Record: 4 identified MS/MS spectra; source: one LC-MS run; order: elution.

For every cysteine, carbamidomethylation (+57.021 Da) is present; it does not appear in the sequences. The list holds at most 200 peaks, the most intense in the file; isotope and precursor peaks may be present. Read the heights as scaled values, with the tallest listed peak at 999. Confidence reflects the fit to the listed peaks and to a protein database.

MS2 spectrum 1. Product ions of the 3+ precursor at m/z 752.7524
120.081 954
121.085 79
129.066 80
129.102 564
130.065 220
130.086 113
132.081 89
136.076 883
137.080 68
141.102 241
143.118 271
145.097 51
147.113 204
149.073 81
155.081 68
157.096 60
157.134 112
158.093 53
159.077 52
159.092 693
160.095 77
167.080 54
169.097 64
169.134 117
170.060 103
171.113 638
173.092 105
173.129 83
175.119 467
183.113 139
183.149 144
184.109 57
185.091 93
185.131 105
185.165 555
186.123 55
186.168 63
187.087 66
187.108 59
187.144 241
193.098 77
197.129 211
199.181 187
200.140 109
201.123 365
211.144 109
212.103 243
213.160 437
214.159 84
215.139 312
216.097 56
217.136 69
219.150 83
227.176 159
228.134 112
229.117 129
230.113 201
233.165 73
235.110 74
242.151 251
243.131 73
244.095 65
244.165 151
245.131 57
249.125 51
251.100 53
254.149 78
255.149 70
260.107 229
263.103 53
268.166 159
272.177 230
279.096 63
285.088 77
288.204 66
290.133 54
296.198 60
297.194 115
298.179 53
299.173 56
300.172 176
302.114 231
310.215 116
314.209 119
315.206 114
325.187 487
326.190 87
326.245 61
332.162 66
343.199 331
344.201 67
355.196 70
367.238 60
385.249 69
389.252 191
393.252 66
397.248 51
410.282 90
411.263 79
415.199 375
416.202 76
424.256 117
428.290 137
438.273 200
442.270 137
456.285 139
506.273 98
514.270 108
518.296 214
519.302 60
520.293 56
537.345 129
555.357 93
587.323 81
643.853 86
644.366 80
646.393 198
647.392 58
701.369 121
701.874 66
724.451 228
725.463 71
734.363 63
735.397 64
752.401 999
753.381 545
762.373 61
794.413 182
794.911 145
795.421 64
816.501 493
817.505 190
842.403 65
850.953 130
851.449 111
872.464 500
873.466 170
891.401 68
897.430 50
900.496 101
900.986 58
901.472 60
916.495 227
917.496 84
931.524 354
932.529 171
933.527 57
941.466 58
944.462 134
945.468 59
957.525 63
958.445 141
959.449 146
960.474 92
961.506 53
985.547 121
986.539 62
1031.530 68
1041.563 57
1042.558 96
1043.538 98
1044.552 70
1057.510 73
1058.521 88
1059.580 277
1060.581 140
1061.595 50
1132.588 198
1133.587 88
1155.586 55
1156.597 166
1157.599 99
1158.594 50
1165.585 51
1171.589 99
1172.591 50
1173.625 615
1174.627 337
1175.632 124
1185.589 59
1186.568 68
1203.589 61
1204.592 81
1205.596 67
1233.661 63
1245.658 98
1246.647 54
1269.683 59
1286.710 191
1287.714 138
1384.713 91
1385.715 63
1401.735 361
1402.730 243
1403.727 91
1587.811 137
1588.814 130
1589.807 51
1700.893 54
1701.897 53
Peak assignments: y1 +R = 175.119; y2 +L = 288.204; y3 +T = 389.252; y4 +E = 518.296; y5 +K = 646.393; y7 +GL = 816.501; y8 +D = 931.524; y9 +Q = 1059.580; y10 +N = 1173.625; y10 2+ = 587.323; y11 +I = 1286.710; y11 2+ = 643.853; y12 +D = 1401.735; y12 2+ = 701.369; y13 +W = 1587.811; y13 2+ = 794.413; y14 +L = 1700.893; y14 2+ = 850.953; y15 2+ +V = 900.496; b2 +LG = 171.113; b3 +A = 242.151; b4 +T = 343.199; b5 +L = 456.285; b6 +V = 555.357; y1-NH3 = 158.093; y3-H2O 2+ = 186.123; y9-H2O = 1041.563; y9-NH3 = 1042.558; y10-NH3 = 1156.597; y11-NH3 = 1269.683; y12-NH3 = 1384.713; b4-H2O = 325.187; b5-H2O = 438.273; b6-H2O = 537.345; a2 = 143.118; a3 = 214.159; a4 = 315.206; a5 = 428.290; internal-GAT-H2O = 212.103; internal-GAT = 230.113; internal-TLV-H2O = 296.198; internal-TLV = 314.209; internal-LVL = 326.245; internal-ATLV = 385.249; internal-LWD = 415.199; internal-VLWD = 514.270; W immonium = 159.092; W immonium isotope = 160.095; b4-H2O isotope = 326.190; b4 isotope = 344.201; internal-LWD isotope = 416.202; y4 isotope = 519.302; y5 isotope = 647.392; y12 2+ isotope = 701.874; y13 2+ isotope = 794.911; y7 isotope = 817.505; y14 2+ isotope = 851.449; y8 isotope = 932.529; y8 2nd isotope = 933.527; y9 isotope = 1060.581; y10-NH3 isotope = 1157.599; y10-NH3 2nd isotope = 1158.594; y10 isotope = 1174.627; y10 2nd isotope = 1175.632; y11 isotope = 1287.714; y12-NH3 isotope = 1385.715; y12 isotope = 1402.730; y12 2nd isotope = 1403.727; y13 isotope = 1588.814; y13 2nd isotope = 1589.807; y14 isotope = 1701.897
Potential peptides: {"LGATLVLWDINQDGLKETLR picked at isotope +1": "99%"}
Chemical formula: C101H167N27O31
Share of listed intensity explained: 41%
Backbone bonds with an ion: 17 of 19
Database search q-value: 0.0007
Order taken from the database: L1-G2, G14-L15

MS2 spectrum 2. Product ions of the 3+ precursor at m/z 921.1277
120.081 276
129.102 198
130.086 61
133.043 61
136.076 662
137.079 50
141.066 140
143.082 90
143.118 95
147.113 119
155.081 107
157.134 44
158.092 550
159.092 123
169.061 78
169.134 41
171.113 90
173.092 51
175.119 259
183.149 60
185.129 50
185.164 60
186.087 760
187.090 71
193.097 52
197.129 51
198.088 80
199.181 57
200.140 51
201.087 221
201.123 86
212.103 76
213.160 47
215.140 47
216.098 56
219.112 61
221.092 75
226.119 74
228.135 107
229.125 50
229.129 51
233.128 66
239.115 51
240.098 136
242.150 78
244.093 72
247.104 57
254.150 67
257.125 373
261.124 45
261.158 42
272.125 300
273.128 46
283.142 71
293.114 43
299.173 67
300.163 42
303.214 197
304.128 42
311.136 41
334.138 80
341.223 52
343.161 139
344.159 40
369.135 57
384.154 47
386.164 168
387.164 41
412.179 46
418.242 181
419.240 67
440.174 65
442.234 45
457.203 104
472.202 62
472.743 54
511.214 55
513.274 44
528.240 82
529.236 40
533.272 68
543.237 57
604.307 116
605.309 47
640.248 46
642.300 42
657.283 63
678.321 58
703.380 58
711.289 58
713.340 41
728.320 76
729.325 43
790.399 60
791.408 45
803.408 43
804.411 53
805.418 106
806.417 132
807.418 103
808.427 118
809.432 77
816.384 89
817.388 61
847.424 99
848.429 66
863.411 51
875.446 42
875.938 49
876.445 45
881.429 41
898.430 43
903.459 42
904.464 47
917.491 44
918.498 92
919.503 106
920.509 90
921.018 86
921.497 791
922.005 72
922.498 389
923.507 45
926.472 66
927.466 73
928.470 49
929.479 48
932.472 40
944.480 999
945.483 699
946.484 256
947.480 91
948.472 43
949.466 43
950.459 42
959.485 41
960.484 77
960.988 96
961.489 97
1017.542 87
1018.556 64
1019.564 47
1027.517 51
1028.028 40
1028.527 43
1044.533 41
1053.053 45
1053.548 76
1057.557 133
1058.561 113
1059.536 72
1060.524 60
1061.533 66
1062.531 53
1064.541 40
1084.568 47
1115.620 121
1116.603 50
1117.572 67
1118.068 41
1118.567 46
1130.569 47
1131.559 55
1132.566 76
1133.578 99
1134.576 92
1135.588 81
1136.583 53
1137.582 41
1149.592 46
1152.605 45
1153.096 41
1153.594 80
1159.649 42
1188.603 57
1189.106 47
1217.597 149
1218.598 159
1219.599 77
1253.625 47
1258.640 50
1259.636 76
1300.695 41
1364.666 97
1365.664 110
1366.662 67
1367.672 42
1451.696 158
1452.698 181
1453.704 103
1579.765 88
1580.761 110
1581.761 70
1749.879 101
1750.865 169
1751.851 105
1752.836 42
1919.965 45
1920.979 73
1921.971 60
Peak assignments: y1 +K = 147.113; y2 +R = 303.214; y3 +D = 418.242; y4 +D = 533.272; y5 +A = 604.307; y6 +V = 703.380; y7 +S = 790.399; y8 +G = 847.424; y9 +P = 944.480; y9 2+ = 472.743; y10 +I = 1057.557; y11 +C = 1217.597; y12 +F = 1364.666; y13 +S = 1451.696; y14 +Q = 1579.765; y16 +GL = 1749.879; y16 2+ = 875.446; y18 +GI = 1919.965; y18 2+ = 960.484; b2 +NA = 186.087; b3 +A = 257.125; b4 +E = 386.164; b5 +A = 457.203; b6 +A = 528.240; b7 +E = 657.283; b8 +A = 728.320; b10 +IG = 898.430; y1-H2O = 129.102; y1-NH3 = 130.086; y9-H2O = 926.472; y9-NH3 = 927.466; b2-NH3 = 169.061; b3-H2O = 239.115; b3-NH3 = 240.098; b4-NH3 = 369.135; b5-NH3 = 440.174; b6-NH3 = 511.214; b7-NH3 = 640.248; b8-NH3 = 711.289; a2 = 158.092; a3 = 229.129; internal-AA = 143.082; internal-IG-CO = 143.118; internal-PG = 155.081; internal-AI-CO = 157.134; internal-IG = 171.113; internal-AE-CO = 173.092; internal-AI = 185.129; internal-QS-H2O = 198.088; internal-AE = 201.087; internal-QS = 216.098; internal-GIG = 228.135; internal-LQ = 242.150; internal-AAE = 272.125; internal-GLQ = 299.173; internal-AAEA = 343.161; internal-DDR = 387.164; F immonium = 120.081; C(cam) immonium = 133.043; b2 isotope = 187.090; internal-AAE isotope = 273.128; y5 isotope = 605.309; b8 isotope = 729.325; y7 isotope = 791.408; y8 isotope = 848.429; y9-NH3 isotope = 928.470; y9-NH3 2nd isotope = 929.479; y9 isotope = 945.483; y9 2nd isotope = 946.484; y9 3rd isotope = 947.480; y18 2+ isotope = 960.988; y18 2+ 2nd isotope = 961.489; y10 isotope = 1058.561; y11 isotope = 1218.598; y11 2nd isotope = 1219.599; y12 isotope = 1365.664; y12 2nd isotope = 1366.662; y12 3rd isotope = 1367.672; y13 isotope = 1452.698; y13 2nd isotope = 1453.704; y14 isotope = 1580.761; y14 2nd isotope = 1581.761; y18 isotope = 1920.979; y18 2nd isotope = 1921.971
Potential peptides: {"NAAEAAEAIGIGLQSFCIPGSVADDRK picked at isotope +1": "99%"}
Chemical formula: C117H190N34O41S
Share of listed intensity explained: 55%
Backbone bonds with an ion: 24 of 26
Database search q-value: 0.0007
Order taken from the database: N1-A2, G12-L13

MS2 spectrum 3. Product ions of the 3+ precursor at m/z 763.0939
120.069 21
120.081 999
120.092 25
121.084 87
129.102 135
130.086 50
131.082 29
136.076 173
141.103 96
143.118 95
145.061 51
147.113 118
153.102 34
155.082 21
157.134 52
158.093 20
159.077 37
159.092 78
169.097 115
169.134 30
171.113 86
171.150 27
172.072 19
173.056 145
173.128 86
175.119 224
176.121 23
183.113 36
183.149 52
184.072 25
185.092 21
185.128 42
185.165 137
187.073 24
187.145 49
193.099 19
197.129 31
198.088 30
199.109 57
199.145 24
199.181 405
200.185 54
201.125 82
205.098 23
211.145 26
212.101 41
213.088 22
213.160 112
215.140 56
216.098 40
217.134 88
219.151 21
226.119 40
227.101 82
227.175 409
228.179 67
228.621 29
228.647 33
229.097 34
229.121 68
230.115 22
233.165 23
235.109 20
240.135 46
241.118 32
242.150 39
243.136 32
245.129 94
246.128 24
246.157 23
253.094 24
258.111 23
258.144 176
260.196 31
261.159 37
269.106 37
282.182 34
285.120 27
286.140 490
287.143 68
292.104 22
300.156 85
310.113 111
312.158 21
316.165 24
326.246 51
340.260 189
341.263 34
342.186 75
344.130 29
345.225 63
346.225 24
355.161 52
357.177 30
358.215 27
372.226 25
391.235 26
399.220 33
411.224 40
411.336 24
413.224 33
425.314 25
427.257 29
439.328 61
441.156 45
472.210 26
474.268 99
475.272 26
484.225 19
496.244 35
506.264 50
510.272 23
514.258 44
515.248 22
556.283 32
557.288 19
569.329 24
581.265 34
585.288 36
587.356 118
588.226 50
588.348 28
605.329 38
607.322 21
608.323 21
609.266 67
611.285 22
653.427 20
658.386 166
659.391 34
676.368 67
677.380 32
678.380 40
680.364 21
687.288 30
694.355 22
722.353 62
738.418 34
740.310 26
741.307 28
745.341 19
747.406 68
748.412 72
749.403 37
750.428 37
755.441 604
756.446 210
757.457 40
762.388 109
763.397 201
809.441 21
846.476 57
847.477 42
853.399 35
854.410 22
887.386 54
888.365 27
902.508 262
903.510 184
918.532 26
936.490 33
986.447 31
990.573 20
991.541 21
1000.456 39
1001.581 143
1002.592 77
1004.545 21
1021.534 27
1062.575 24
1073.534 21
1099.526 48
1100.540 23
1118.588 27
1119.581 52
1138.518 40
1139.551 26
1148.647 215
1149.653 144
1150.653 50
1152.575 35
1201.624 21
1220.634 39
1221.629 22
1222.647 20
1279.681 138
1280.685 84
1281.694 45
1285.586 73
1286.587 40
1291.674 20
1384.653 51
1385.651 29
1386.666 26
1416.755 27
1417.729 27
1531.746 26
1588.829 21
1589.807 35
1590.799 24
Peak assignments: y1 +K = 147.113; y2 +L = 260.196; y3 +M = 391.235; y4 +D = 506.264; y5 +V = 605.329; y6 +A = 676.368; y7 +A = 747.406; y8 +V = 846.476; y10 +SA = 1004.545; y12 +GG = 1118.588; b2 +LL = 227.175; b3 +L = 340.260; b4 +V = 439.328; b6 +VD = 653.427; y1-H2O = 129.102; y1-NH3 = 130.086; y13-H2O = 1201.624; a2 = 199.181; a2 isotope = 200.185; b2 isotope = 228.179; b3 isotope = 341.263; y7 isotope = 748.412; y8 isotope = 847.477
Potential peptides: {"LLLVVDPMLATGGSAVAAVDMLK picked at isotope +3": "90%"}
Chemical formula: C102H178N24O30S2
Share of listed intensity explained: 16%
Backbone bonds with an ion: 14 of 22
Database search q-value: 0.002
Order taken from the database: V5-D6, P7-T11, S14-A15

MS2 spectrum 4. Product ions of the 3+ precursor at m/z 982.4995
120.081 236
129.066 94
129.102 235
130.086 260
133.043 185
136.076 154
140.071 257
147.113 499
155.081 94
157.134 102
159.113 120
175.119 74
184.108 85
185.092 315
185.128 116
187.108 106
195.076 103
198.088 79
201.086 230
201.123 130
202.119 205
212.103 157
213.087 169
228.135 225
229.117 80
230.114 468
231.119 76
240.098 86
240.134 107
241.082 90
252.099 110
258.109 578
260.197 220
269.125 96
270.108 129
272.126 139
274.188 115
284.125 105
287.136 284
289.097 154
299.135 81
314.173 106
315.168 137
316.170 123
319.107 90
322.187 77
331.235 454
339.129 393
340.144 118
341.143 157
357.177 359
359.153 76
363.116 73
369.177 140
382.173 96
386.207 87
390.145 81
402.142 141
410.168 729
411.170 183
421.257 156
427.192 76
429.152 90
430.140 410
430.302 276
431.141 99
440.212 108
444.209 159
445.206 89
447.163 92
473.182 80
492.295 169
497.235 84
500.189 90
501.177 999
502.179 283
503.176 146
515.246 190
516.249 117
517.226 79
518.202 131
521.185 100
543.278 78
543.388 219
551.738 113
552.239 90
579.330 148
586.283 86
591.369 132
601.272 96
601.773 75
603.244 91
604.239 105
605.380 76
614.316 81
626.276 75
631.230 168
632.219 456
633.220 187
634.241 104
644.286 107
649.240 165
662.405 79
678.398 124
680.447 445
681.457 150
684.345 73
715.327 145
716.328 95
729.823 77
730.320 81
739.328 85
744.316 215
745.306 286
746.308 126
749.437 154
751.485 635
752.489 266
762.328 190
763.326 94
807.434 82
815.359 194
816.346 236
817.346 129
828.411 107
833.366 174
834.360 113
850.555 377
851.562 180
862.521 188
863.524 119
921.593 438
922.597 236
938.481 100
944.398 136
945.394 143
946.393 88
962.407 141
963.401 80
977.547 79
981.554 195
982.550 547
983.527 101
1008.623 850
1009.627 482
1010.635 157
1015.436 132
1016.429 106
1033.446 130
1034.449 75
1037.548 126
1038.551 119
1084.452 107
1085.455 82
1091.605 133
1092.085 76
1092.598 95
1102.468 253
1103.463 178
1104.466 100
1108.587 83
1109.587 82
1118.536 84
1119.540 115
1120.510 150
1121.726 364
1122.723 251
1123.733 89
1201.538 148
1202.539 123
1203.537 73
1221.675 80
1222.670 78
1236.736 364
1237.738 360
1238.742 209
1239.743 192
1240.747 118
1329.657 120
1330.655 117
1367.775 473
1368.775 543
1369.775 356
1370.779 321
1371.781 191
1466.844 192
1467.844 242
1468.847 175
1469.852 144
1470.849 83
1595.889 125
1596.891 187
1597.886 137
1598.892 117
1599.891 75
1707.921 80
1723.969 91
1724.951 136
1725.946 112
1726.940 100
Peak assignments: y1 +K = 147.113; y2 +I = 260.197; y3 +A = 331.235; y4 +V = 430.302; y5 +L = 543.388; y6 +H = 680.447; y7 +A = 751.485; y8 +V = 850.555; y9 +A = 921.593; y10 +S = 1008.623; y12 +DL = 1236.736; y13 +M = 1367.775; y14 +V = 1466.844; y15 +E = 1595.889; b2 +QT = 230.114; b3 +G = 287.136; b4 +C = 447.163; b5 +A = 518.202; b6 +M = 649.240; b7 +L = 762.328; b8 +A = 833.366; b9 +E = 962.407; b10 +A = 1033.446; y1-H2O = 129.102; y1-NH3 = 130.086; b2-H2O = 212.103; b2-NH3 = 213.087; b3-H2O = 269.125; b3-NH3 = 270.108; b4-H2O = 429.152; b4-NH3 = 430.140; b5-H2O = 500.189; b5-NH3 = 501.177; b6-H2O = 631.230; b6-NH3 = 632.219; b7-H2O = 744.316; b7-NH3 = 745.306; b8-H2O = 815.359; b8-NH3 = 816.346; b9-H2O = 944.398; b10-H2O = 1015.436; b11-H2O = 1102.468; b12-H2O = 1201.538; a2 = 202.119; internal-LA-CO = 157.134; internal-SV-CO = 159.113; internal-LA = 185.128; internal-SV = 187.108; internal-AE = 201.086; internal-LS = 201.123; internal-VQ = 228.135; internal-EV = 229.117; internal-VM = 231.119; internal-QE-H2O = 240.098; internal-QE = 258.109; internal-AEA = 272.126; internal-GCA = 289.097; internal-LAE = 314.173; internal-SVQ = 315.168; internal-AML = 316.170; internal-TGC = 319.107; internal-AHL = 322.187; internal-VQE = 357.177; internal-CAM = 363.116; internal-ASVQ = 386.207; internal-TGCA = 390.145; internal-VAHL = 421.257; internal-SVQE = 444.209; C(cam) immonium = 133.043; b4-NH3 isotope = 431.141; b5-NH3 isotope = 502.179; b6-NH3 isotope = 633.220; y6 isotope = 681.457; b7-NH3 isotope = 746.308; y7 isotope = 752.489; b7 isotope = 763.326; b8-NH3 isotope = 817.346; y8 isotope = 851.562; y9 isotope = 922.597; b9-H2O isotope = 945.394; b9-H2O 2nd isotope = 946.393; y10 isotope = 1009.627; y10 2nd isotope = 1010.635; b10 isotope = 1034.449; b11-H2O isotope = 1103.463; b11-H2O 2nd isotope = 1104.466; b12-H2O isotope = 1202.539; b12-H2O 2nd isotope = 1203.537; y12 isotope = 1237.738; y12 2nd isotope = 1238.742; y12 3rd isotope = 1239.743; y13 isotope = 1368.775; y13 2nd isotope = 1369.775; y13 3rd isotope = 1370.779; y14 isotope = 1467.844; y14 2nd isotope = 1468.847; y14 3rd isotope = 1469.852; y15 isotope = 1596.891; y15 2nd isotope = 1597.886; y15 3rd isotope = 1598.892
Potential peptides: {"QTGCAMLAEASVQEVMDLSAVAHLVAIK picked at isotope +3": "98%"}
Chemical formula: C125H212N34O41S3
Share of listed intensity explained: 63%
Backbone bonds with an ion: 23 of 27
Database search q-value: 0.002
Order taken from the database: Q1-T2, S11-Q13, D17-L18

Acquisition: Digest: trypsin. MS instrument: Q Exactive HF | fragmentation: HCD.